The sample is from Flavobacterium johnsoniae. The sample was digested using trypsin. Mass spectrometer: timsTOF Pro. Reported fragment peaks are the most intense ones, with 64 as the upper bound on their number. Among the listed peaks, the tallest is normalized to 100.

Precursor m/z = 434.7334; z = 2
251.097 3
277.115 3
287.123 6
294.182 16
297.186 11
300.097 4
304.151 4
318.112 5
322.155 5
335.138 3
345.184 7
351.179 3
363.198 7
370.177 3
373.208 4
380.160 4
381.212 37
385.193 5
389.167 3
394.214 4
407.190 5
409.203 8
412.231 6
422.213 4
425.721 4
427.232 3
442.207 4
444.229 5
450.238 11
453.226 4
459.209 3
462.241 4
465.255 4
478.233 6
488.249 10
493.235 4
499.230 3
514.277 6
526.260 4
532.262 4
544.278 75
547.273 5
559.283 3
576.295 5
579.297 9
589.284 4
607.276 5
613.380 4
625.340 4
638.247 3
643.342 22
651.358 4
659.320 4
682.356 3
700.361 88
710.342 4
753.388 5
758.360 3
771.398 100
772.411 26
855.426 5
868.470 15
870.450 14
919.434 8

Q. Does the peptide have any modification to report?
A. No, there is none to report.

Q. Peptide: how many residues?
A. A total of 8 residues.

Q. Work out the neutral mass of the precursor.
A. Neutral mass = 2 × (m/z − 1.00728) = 867.452 Da.

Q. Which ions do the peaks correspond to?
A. 294.182 [y2+ +FK], 381.212 [y3+ +S], 544.278 [y4+ +Y], 643.342 [y5+ +V], 700.361 [y6+ +G], 771.398 [y7+ +A], 488.249 [b5+], 363.198 [y3-H2O+], 526.260 [y4-H2O+], 625.340 [y5-H2O+], 682.356 [y6-H2O+], 753.388 [y7-H2O+], 425.721 [parent-H2O++], 407.190 [int GVYS]

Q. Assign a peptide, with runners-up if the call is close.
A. PAGVYSFK (99%)

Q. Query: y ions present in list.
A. y2, y3, y4, y5, y6 and y7.

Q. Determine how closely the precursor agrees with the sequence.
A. The expected m/z is 434.7318, making the error +3.7 ppm.

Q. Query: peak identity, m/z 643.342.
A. That's y5+ at m/z 643.342, in other words the last 5 residues (VYSFK), charge 1+.